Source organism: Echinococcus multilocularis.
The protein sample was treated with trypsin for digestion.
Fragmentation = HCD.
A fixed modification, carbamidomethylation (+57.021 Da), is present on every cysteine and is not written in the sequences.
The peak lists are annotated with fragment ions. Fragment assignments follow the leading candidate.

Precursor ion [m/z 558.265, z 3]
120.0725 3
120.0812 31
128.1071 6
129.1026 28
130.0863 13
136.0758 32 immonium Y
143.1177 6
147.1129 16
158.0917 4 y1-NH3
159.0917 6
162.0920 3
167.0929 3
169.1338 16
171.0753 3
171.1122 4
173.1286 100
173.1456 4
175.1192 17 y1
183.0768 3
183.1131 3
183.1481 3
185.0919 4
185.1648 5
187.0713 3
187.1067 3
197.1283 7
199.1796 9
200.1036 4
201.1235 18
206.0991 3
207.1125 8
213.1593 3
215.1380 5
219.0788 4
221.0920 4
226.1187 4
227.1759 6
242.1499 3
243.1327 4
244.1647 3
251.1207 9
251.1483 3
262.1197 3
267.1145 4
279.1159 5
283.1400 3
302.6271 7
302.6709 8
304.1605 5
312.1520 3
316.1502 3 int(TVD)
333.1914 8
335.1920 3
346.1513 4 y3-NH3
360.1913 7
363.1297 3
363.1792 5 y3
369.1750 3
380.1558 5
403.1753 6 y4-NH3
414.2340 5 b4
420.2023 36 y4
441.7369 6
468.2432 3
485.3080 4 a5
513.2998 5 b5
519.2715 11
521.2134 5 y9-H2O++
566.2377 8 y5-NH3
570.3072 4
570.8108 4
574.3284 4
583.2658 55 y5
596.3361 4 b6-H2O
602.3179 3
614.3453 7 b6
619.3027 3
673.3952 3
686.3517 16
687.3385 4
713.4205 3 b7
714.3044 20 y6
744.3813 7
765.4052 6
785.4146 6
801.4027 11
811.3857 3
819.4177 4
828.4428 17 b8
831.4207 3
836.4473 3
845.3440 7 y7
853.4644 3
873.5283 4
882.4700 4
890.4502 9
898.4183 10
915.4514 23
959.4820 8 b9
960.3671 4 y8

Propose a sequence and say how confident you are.
KVGEVTVDMMYGGMR
Reliability: 99%

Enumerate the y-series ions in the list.
y1, y3, y4, y5, y6, y7 and y8.

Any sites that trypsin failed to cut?
1, located after K1.

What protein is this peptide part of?
Citrate synthase (EmuJ_001028500, A0A068YK77), residues 60 to 74.